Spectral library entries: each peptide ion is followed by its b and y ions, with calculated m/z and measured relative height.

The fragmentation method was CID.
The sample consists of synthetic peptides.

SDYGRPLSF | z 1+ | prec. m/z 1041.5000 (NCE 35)
- 463.255:20 <y4>
- 579.252:60 <b5>
- 839.441:1000 <y7>
- 876.421:50 <b8>

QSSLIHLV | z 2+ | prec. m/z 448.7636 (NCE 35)
- 216.098:439 <b2>
- 231.170:33 <y2>
- 303.130:66 <b3>
- 333.682:44 <b6++>
- 341.218:22 <y6++>
- 368.229:154 <y3>
- 384.734:22 <y7++>
- 390.224:253 <b7++>
- 416.214:66 <b4>
- 481.313:176 <y4>
- 529.298:44 <b5>
- 594.397:143 <y5>
- 666.357:77 <b6>
- 681.429:1000 <y6>
- 779.441:66 <b7>

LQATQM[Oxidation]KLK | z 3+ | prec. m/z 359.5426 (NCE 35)
- 147.113:20 <y1>
- 242.150:230 <b2>
- 313.187:20 <b3>
- 332.197:80 <y5++>
- 382.720:50 <y6++>
- 388.292:10 <y3>
- 409.215:100 <b7++>
- 418.239:1000 <y7++>
- 465.758:20 <b8++>
- 482.268:310 <y8++>
- 535.327:20 <y4>

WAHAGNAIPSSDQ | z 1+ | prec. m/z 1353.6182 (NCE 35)
- 466.220:10 <b4>
- 533.220:130 <y5>
- 637.284:40 <b6>
- 646.304:20 <y6>
- 708.321:160 <b7>
- 821.405:1000 <b8>
- 888.406:30 <y9>
- 918.458:10 <b9>
- 959.443:20 <y10>
- 1005.490:20 <b10>
- 1092.522:40 <b11>
- 1096.502:350 <y11>
- 1207.549:280 <b12>